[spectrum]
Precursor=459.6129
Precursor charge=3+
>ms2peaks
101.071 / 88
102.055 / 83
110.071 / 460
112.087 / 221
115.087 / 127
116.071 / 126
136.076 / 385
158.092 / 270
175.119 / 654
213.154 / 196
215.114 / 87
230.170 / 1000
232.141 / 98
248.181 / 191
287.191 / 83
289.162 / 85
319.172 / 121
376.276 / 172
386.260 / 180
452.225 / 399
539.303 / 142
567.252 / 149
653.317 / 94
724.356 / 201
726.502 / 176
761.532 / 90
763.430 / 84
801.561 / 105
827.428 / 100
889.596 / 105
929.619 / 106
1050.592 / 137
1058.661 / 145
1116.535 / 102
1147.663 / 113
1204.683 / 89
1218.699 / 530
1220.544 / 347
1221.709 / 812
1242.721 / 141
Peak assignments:
ion	m/z
cleaved tag	230.170
y1	175.119
y1-NH3	158.092
imm R-NH3	112.087
b5	1058.661
y3	319.172
b4	929.619
b3	801.561
y2	232.141
imm Q	101.071
y2-NH3	215.114
imm E	102.055
Interpretation: (+229.16)-TIK(+229.16)QESGR (near certain, 99%)
Mods: a TMT 6/10/11-plex tag on the N-terminus and a TMT 6/10/11-plex tag on K3
Formula: C53[13C]8H107N15[15N]2O18
Calculated monoisotopic mass: 1375.8189 Da
Intensity explained: 34%
Bond coverage: 5 of 7
Species: Homo sapiens
Observed mass: 1375.817 Da
Order taken from the database: T1-K3

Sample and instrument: The sample comes from Homo sapiens. Experimental condition: material: esophageal biopsy; multiplexed: Barrett's esophagus, paired adjacent normal and non-Barrett's control biopsies. Proteins were digested with trypsin. The data come from Q Exactive HF-X. Note that fragments of known charge are reported as if singly charged.